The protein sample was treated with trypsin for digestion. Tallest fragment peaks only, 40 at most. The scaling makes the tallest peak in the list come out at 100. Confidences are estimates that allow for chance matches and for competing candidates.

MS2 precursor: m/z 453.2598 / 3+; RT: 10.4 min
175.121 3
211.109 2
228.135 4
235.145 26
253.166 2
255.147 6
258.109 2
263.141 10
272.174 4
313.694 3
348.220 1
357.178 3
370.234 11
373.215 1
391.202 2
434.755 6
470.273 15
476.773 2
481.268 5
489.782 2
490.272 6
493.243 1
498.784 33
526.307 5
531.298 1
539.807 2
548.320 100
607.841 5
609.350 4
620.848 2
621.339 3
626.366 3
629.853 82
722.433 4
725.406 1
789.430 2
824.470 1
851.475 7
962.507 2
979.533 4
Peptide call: VYVQELRPTPR [99%]
Mods: none
Chemical formula: C61H100N18O17
Calculated monoisotopic mass: 1356.7514 Da
Error: +4.5 ppm
Explained intensity: 92%
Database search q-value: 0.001
Precursor neutral mass: 1356.758 Da
Order taken from the database: none
Assignments:
175.121: y(1)
228.135: int. VQ
235.145: a(2)
255.147: y(2)-NH3
258.109: int. QE
263.141: b(2)
272.174: y(2)
313.694: y(5)++
357.178: int. VQE
370.234: y(6)++
373.215: y(3)
391.202: int. YVQ
434.755: y(7)++
470.273: y(4)
489.782: y(8)-H2O++
490.272: b(4)
498.784: y(8)++
539.807: y(9)-NH3++
548.320: y(9)++
609.350: y(5)-NH3
620.848: y(10)-H2O++
621.339: y(10)-NH3++
626.366: y(5)
629.853: y(10)++
722.433: y(6)-NH3
851.475: y(7)-NH3
979.533: y(8)-NH3